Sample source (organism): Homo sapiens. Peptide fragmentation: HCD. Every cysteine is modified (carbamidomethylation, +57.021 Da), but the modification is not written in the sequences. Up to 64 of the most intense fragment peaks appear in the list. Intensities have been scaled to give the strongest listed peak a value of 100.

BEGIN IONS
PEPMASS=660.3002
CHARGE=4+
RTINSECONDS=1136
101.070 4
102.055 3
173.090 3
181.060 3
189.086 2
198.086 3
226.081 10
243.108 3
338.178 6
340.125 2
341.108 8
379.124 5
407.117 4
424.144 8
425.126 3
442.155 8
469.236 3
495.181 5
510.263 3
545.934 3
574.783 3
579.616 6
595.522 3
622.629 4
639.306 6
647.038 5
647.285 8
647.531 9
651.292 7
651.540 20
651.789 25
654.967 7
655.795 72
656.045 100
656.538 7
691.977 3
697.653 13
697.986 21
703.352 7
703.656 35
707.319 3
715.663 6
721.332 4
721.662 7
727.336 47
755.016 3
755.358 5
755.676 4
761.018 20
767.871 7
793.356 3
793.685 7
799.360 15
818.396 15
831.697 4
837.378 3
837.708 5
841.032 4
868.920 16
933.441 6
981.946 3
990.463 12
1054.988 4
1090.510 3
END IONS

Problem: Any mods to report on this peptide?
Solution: No reportable modification.

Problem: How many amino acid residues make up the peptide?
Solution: 22 residues long.

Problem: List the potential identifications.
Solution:
1. QNDTAENETTEKEEKSESRQER [0.99]

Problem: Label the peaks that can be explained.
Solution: precursor-NH3++++ at 656.045, precursor-H2O++++ at 655.795, y18+++ at 727.336, y17+++ at 703.656, y19+++ at 761.018, y14++ at 868.920, y13++ at 818.396, y20+++ at 799.360, y16++ at 990.463, b2-NH3 at 226.081, b4-NH3 at 442.155, b3-NH3 at 341.108, y11++ at 703.352, y12++ at 767.871, y14+++ at 579.616, y5++ at 338.178, y10++ at 639.306, y15++ at 933.441, y21+++ isotope at 837.708, y15+++ at 622.629, y17++ at 1054.988, a1 at 101.070, y16-NH3++ at 981.946, immonium E at 102.055, y13+++ at 545.934, y8++ at 510.263, y21+++ at 837.378, b2 at 243.108, y18++ at 1090.510, y11+++ at 469.236, y9++ at 574.783, int. TA at 173.090, b3-H2O at 340.125

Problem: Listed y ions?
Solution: y5, y8, y9, y10, y11, y12, y13, y14, y15, y16, y17, y18, y19, y20 and y21.

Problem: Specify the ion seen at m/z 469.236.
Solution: Identity of m/z 469.236: y11+++ - the last 11 residues (KEEKSESRQER), charge 3+.

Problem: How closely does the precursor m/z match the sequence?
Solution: The m/z calculates to 660.3010, so the error is -1.3 ppm.

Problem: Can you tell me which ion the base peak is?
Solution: Ion precursor-NH3++++ is the peak at m/z 656.045: the whole peptide after loss of ammonia.